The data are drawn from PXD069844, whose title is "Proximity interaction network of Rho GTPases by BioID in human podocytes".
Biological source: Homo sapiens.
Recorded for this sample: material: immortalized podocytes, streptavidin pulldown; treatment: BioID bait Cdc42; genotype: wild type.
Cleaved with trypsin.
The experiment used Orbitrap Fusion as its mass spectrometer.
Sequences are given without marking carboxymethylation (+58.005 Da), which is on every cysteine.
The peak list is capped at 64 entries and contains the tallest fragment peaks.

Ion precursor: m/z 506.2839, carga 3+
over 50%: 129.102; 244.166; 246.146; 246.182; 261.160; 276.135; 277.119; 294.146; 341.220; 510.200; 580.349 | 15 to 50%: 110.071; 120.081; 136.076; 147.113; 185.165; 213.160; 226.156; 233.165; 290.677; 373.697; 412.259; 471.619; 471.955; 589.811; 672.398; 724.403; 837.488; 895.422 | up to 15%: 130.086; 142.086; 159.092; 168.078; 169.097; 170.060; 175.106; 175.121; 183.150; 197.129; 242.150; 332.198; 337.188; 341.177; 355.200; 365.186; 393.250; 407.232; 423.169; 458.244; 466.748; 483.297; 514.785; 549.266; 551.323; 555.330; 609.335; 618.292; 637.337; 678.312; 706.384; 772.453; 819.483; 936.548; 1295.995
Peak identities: -
Likeliest peptide: unidentified
Precursor neutral mass: 1515.830 Da